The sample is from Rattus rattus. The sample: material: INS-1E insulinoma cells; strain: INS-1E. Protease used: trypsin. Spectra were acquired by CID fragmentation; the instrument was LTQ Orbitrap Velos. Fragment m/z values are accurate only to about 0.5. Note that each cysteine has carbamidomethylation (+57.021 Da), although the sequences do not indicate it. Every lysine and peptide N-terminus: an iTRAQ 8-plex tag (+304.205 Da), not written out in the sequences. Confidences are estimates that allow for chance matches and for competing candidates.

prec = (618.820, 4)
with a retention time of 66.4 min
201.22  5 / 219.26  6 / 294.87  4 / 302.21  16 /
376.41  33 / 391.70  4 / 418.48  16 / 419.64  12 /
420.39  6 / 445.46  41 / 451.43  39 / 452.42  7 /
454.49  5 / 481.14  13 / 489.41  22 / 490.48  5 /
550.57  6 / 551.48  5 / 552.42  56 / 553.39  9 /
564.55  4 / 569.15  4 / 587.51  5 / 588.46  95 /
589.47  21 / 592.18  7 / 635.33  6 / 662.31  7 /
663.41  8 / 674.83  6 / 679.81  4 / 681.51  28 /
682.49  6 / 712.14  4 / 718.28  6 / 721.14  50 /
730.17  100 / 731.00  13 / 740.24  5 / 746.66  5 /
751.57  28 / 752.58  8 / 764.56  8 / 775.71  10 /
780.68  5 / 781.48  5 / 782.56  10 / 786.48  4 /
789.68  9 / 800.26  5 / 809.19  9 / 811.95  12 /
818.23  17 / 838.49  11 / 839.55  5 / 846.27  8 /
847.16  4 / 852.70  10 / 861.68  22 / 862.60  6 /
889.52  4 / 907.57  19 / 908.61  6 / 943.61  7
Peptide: IAVYSCP[Oxidation]FDGM[Oxidation]ITETK
Certainty: leaning, 70%
Also possible: none
Precursor neutral mass: 2471.251 Da
Peak identities:
- y1, 451.43
- y2, 552.42
- y3, 681.51
- y4, 782.56
- y11++, 818.23
- y12++, 861.68
- b1, 418.48
- b2, 489.41
- b3, 588.46
- b4, 751.57
- b4++, 376.41
- b5, 838.49
- b11++, 789.68
- y4-H2O, 764.56
- y11-H2O++, 809.19
- y12-H2O++, 852.70
- y1 isotope, 452.42
- b2 isotope, 490.48
- y2 isotope, 553.39
- b3 isotope, 589.47
- y3 isotope, 682.49
- b4 isotope, 752.58
- b5 isotope, 839.55